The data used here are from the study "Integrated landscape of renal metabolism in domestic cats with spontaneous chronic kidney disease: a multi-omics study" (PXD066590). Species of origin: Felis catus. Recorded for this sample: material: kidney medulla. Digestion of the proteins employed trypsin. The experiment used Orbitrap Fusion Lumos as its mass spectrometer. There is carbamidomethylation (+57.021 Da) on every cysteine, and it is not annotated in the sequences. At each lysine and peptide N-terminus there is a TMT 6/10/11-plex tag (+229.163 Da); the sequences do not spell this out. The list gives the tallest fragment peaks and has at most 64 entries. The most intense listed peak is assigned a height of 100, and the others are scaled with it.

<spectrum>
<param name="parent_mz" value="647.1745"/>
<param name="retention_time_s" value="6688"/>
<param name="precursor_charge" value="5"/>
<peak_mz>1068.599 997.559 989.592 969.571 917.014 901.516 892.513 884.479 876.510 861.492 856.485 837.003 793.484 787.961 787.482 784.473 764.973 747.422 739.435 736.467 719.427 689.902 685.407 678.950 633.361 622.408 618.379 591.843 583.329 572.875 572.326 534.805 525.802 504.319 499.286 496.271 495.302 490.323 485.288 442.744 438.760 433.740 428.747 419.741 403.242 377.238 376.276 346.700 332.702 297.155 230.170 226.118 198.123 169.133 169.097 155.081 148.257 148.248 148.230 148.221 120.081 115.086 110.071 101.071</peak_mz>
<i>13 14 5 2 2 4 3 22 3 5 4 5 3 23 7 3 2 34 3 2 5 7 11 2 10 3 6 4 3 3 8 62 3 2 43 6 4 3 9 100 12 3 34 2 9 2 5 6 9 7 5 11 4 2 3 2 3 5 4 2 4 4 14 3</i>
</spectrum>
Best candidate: EHPVLALPGAPAQFPVLEEHRPLQK (99%)
Modified residues: only the fixed ones
Calculated mass: 3230.8334 Da
Precursor error: +0.8 ppm
Species: Felis catus
Stretches of unproven order: E1-H2, P3-V4, P8-Q13, H20-Q24
Matched peaks: 101.071 [immonium Q], 110.071 [immonium H], 120.081 [immonium F], 226.118 [int. PGA], 230.170 [intact tag], 297.155 [int. PAQ], 346.700 [b4++], 376.276 [y1+], 403.242 [b5++], 438.760 [b6++], 495.302 [b7++], 496.271 [b2+], 504.319 [y6++], 633.361 [y8++], 689.902 [y9++], 739.435 [y10++], 747.422 [b13-NH3++], 787.961 [y11++], 861.492 [y12++], 876.510 [b6+], 917.014 [y13-NH3++], 989.592 [b7+]